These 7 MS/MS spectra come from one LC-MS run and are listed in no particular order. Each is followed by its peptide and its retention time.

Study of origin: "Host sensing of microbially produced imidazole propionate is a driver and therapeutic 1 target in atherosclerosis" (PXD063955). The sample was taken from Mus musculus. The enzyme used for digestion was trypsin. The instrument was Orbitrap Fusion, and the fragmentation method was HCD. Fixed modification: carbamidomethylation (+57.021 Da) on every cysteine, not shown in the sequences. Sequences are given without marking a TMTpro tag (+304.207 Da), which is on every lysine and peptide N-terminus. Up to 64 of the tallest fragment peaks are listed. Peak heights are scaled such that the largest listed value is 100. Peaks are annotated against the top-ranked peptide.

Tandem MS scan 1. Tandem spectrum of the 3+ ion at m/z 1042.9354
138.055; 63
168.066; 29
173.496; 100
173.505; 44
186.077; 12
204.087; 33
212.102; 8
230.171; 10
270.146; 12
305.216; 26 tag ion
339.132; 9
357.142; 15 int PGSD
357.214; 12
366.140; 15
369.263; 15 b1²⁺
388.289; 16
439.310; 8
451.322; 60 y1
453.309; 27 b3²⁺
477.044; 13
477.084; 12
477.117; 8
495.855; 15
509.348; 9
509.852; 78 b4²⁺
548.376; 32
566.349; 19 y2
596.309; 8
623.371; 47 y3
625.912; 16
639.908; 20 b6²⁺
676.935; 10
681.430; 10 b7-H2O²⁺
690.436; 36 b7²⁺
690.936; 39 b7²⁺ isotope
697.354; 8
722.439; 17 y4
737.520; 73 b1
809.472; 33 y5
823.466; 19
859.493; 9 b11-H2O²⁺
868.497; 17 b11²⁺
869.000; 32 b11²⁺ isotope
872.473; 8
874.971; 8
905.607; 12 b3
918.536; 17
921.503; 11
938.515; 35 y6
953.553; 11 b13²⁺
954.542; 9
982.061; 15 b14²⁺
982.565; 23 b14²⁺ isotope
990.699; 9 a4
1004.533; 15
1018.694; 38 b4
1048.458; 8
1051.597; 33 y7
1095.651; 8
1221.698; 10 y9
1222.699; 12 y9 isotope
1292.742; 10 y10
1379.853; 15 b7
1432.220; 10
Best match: KPALPYTPGSDVAGIIESVGDK
Confidence: 99%
Next best: none
Elution time: 279.6 minutes

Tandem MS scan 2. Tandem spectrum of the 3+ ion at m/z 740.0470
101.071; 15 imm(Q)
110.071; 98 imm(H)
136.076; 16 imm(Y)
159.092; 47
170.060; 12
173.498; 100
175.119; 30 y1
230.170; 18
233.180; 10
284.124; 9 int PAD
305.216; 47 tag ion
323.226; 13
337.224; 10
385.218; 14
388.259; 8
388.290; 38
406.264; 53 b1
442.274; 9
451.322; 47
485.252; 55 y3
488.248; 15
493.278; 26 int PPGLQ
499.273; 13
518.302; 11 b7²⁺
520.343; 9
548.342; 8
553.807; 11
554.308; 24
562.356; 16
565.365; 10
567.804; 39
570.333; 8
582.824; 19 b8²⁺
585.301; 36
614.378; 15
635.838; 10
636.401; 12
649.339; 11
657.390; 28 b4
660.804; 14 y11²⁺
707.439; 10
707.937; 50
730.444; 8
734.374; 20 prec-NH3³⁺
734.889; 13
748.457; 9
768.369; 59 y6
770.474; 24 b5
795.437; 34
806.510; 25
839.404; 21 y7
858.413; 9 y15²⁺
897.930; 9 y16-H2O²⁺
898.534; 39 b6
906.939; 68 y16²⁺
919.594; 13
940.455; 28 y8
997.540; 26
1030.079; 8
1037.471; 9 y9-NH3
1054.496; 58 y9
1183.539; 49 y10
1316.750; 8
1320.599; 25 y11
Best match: TPPGLQHENTAPADYFR
Confidence: 99%
Next best: none
Elution time: 120.3 minutes

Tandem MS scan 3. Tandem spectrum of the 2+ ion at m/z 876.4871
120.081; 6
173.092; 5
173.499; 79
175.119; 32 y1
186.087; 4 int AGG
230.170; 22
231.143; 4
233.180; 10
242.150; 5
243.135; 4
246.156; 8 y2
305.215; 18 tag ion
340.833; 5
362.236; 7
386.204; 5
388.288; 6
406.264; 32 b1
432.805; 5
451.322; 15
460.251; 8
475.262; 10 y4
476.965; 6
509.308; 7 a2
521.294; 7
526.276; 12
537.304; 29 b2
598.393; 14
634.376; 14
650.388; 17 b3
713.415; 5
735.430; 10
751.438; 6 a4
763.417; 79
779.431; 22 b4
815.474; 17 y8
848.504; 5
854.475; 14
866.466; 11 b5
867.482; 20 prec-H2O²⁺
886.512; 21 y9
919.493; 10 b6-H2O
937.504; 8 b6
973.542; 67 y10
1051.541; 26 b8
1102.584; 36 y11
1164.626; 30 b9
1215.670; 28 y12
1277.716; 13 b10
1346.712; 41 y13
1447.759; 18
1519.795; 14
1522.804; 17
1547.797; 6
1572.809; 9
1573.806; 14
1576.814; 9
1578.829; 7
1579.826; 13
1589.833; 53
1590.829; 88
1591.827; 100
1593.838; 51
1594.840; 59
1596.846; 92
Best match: TMLESAGGLIQTAR
Confidence: 99%
Next best: none
Elution time: 184.5 minutes

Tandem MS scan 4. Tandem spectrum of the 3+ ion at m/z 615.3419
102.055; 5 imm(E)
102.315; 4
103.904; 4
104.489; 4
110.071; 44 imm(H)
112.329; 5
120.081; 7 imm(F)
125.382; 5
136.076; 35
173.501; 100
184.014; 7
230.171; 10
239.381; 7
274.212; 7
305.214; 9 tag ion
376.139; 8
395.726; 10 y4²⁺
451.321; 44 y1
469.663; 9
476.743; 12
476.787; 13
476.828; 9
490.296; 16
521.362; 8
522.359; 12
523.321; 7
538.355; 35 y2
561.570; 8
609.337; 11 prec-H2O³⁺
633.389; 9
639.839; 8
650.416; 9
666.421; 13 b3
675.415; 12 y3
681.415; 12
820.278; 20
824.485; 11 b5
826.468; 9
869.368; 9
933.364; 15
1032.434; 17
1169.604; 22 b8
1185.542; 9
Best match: LTFSATEDHSK
Confidence: 99%
Next best: none
Elution time: 109.3 minutes

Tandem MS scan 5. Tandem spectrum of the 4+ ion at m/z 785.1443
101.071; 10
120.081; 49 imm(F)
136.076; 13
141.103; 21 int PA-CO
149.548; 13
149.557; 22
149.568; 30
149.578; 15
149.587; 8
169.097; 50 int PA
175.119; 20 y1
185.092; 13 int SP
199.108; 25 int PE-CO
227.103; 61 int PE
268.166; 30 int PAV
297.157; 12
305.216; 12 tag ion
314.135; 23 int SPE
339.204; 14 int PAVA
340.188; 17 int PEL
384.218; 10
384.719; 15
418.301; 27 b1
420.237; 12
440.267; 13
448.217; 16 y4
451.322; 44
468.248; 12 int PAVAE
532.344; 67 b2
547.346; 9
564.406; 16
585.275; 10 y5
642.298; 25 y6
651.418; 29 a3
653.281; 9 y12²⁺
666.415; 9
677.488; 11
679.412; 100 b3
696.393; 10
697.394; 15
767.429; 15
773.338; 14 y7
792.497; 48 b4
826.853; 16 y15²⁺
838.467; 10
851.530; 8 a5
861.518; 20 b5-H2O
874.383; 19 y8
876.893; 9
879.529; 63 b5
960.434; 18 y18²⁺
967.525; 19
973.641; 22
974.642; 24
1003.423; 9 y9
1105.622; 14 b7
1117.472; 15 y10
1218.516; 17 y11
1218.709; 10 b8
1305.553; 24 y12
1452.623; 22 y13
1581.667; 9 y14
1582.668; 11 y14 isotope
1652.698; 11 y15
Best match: LNFLSPELPAVAEFSTNETMGHSADR
Confidence: 99%
Next best: none
Probably mixed in: EYVAAQLGQLPAQLLK, charge 3, m/z 784.14; its peaks: y1 451.322, y2 564.406, y3 677.488, b3 696.393, b4 767.429, b5 838.467, y6 973.641
Elution time: 303.5 minutes

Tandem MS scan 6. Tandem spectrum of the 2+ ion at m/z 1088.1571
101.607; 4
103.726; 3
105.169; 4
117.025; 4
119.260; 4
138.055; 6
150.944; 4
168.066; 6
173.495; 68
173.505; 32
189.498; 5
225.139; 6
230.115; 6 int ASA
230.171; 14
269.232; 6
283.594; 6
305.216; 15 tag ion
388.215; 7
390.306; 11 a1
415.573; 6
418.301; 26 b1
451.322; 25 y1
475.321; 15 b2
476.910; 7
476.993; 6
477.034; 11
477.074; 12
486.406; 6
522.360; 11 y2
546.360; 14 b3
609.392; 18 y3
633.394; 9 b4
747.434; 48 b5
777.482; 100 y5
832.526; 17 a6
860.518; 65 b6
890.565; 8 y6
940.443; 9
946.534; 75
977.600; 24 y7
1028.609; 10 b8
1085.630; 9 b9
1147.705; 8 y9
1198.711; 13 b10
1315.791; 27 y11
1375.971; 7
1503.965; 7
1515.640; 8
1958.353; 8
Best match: LGASNLPAGISLPASAK
Confidence: 99%
Next best: none
Elution time: 234.6 minutes

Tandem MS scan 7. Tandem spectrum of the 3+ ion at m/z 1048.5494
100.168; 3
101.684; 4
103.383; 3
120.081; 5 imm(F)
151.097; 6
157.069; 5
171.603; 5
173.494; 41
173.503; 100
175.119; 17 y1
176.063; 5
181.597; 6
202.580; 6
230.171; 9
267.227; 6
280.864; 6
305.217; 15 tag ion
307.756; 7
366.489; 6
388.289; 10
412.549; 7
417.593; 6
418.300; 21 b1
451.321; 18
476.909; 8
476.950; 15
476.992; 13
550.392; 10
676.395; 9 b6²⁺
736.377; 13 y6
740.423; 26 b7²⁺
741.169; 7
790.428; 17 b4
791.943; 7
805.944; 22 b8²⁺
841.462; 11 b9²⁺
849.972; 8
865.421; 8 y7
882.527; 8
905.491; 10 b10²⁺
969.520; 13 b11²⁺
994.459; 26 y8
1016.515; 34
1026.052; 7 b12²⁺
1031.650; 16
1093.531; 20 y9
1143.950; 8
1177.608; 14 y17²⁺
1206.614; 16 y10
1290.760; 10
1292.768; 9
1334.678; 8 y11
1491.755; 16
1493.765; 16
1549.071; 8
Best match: LQEDKEQMAQQLVEETQGFQR
Confidence: 99%
Next best: none
Elution time: 256.2 minutes